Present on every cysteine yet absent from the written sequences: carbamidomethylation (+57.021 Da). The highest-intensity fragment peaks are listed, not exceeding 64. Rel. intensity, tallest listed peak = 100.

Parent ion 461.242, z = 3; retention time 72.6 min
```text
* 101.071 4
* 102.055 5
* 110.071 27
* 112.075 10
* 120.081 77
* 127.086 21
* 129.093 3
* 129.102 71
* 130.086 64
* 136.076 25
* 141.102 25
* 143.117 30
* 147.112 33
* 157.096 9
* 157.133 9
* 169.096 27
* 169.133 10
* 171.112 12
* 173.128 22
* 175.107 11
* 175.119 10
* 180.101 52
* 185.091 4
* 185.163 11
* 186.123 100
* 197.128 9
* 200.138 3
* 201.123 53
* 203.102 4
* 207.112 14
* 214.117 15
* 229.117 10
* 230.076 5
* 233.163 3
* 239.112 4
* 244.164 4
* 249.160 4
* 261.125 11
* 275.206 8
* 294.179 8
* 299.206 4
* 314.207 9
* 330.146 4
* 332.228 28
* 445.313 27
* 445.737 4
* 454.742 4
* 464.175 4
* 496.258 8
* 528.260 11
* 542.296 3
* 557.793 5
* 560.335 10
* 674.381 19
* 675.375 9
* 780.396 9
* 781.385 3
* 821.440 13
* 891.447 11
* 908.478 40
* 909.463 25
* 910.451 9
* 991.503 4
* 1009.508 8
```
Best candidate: NVLM[+15.9949]SFNDIGKK, confident
Matched intensity: 61%; Taxon: Mytilus edulis
Peak identities: 120.081 immonium F, 129.102 y1-H2O, 130.086 y1-NH3, 143.117 int IG-CO, 147.112 y1, 171.112 int IG, 186.123 a2, 201.123 int DI-CO, 214.117 b2, 229.117 int DI, 230.076 int ND, 261.125 int LM[+15.9949], 275.206 y2, 299.206 a3, 332.228 y3, 445.313 y4, 445.737 y8-H2O++, 454.742 y8++, 464.175 int SFND, 496.258 y9-CH4SO++, 528.260 y9++, 560.335 y5, 674.381 y6, 821.440 y7, 891.447 y8-NH3, 908.478 y8

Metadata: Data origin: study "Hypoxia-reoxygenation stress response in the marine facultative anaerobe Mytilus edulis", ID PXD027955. The analysed material came from Mytilus edulis. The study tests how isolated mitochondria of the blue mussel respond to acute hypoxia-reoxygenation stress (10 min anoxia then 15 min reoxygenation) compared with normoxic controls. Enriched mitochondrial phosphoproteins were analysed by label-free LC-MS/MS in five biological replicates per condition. The sample: material: digestive gland mitochondria; extract: phosphoprotein enrichment; treatment: hypoxia-reoxygenation (10 min anoxia, 15 min reoxygenation). Digested with trypsin. Instrument | Q Exactive.